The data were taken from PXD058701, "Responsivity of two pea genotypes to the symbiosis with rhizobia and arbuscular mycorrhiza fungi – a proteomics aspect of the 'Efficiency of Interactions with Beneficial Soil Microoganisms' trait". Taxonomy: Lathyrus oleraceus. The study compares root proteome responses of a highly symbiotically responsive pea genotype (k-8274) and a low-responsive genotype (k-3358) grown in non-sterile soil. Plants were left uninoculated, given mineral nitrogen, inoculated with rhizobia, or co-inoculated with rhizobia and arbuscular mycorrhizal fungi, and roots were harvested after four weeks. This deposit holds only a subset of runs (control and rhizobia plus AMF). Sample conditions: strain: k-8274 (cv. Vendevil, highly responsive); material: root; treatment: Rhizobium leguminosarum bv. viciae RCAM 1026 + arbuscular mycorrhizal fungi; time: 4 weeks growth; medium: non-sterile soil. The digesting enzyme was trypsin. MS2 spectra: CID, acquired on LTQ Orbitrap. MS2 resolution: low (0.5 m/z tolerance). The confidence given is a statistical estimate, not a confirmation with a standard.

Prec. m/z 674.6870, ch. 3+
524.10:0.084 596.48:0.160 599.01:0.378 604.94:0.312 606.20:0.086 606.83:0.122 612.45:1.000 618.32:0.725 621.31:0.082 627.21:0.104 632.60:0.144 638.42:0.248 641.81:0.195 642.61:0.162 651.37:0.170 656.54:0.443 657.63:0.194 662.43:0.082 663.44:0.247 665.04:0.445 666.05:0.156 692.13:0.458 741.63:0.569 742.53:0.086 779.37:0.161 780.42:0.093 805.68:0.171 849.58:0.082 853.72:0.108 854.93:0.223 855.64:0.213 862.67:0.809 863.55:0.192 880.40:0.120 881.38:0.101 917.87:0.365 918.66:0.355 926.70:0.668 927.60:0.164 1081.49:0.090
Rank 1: AVQNQVADNYYRPDLKK
Estimated confidence: probable
Molecular formula: C89H140N26O28
Calculated monoisotopic mass: 2021.0330 Da
Protein's organism: Pisum sativum
Observed mass: 2021.039 Da
Order not fixed by the main ion series: A1-V2, N9-K17
What each peak is: y_9++ at 599.01; y_10++ +D at 656.54; y_11++ +A at 692.13; y_12++ +V at 741.63; y_13++ +Q at 805.68; y_14++ +N at 862.67; y_15++ +Q at 926.70; y_15+++ at 618.32